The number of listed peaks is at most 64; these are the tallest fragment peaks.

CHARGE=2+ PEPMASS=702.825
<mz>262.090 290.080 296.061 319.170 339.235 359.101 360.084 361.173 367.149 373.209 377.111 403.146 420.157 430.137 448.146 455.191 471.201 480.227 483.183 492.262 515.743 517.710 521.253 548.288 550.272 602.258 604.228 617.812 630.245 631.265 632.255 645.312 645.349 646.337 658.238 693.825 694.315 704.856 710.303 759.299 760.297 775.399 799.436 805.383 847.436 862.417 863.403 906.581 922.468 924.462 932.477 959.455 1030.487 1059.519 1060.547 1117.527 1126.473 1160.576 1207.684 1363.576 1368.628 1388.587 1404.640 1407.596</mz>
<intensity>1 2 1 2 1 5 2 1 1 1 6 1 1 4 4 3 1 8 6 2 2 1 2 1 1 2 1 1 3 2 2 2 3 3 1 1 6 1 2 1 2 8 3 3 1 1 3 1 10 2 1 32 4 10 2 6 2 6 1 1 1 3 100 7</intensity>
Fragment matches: 319.170 y(3) | 775.399 y(7) | 922.468 y(8) | 1059.519 y(9) | 1160.576 y(10) | 645.312 y(11) 2+ | 483.183 b(4) | 759.299 b(6) | 455.191 a(4) | 693.825 prec-H2O 2+ | 694.315 prec-NH3 2+ | 1404.640 prec
Proposed sequence: DETHFEVVESGR, firm
Explained intensity: 51%
Bonds covered: 7 of 11

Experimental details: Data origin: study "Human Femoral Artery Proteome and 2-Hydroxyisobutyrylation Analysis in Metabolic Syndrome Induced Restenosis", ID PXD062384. Sampled organism(s): Homo sapiens. Proteins were proteolysed with trypsin. Instrument = timsTOF Pro. Processing: isotope clusters collapsed and converted to charge 1; other peaks left as measured.